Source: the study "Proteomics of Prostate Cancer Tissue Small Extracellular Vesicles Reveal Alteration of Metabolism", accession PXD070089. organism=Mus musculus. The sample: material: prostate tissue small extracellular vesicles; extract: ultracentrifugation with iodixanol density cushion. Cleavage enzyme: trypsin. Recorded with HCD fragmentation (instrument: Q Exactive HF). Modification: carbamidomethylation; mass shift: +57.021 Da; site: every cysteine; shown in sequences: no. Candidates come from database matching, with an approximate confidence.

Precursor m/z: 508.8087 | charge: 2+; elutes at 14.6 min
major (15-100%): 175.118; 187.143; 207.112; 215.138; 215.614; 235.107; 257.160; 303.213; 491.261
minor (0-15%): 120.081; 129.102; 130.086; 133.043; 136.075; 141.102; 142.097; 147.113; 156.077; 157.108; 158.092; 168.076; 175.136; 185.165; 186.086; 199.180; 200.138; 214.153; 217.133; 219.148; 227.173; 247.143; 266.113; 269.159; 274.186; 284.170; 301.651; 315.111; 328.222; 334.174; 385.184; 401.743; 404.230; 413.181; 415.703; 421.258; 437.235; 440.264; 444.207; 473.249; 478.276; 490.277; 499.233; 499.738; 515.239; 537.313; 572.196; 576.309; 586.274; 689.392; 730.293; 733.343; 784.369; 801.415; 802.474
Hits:
1) TIILASDKR: very high
Mods: none
Error: +0.2 ppm
Share of listed intensity explained: 38%
Bond coverage: 5 of 8
Neutral mass: 1015.603 Da
Peptide ends: one end was not made by the enzyme
Order not fixed by the main ion series: T1-I2, A5-D7
Fragment matches: 157.108: y1-H2O+, 158.092: y1-NH3+, 175.118: y1+, 187.143: a2+, 215.138: b2+, 303.213: y2+, 328.222: b3+, 401.743: y7++, 576.309: y5+, 689.392: y6+, 802.474: y7+